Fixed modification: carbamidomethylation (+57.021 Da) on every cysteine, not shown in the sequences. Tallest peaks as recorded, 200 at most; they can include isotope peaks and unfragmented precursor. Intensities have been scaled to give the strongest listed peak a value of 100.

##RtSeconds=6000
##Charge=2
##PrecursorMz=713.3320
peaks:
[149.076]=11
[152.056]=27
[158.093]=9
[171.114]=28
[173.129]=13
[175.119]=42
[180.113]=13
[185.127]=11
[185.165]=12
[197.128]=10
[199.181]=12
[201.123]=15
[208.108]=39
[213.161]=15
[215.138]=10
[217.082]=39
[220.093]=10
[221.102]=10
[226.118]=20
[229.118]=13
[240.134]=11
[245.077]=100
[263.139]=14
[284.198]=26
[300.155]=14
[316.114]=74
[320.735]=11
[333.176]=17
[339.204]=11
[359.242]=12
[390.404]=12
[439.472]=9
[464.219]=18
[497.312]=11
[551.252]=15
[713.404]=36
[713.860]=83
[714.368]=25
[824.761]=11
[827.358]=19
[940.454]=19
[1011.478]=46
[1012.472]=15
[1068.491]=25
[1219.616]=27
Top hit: DEAVALFESMGEK
Assignment confidence: confident
Other candidates: nothing close
Mods: none
Theoretical neutral mass: 1424.6493 Da
Error: +0.1 ppm
Share of listed intensity explained: 42%
Source protein: Threonine--tRNA ligase (thrS, Q1LP80)
Measured neutral mass: 1424.649 Da
Order taken from the database: D1-E2, F7-E8, G11-K13
Peaks accounted for:
  245.077 b2
  316.114 b3
  1011.478 y9
  217.082 a2
  171.114 int. AV
  284.198 int. VAL
  827.358 y7
  940.454 y8
  464.219 y4
  333.176 y3
  551.252 y5
  300.155 int. EAV
  185.127 int. AL

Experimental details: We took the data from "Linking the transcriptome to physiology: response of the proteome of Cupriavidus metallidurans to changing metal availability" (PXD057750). The material is from Cupriavidus metallidurans CH34. Sample conditions: medium: Tris-buffered mineral salt medium with sodium gluconate. The peptides result from digestion with trypsin. Which instrument and fragmentation? Orbitrap Exploris 480 and HCD.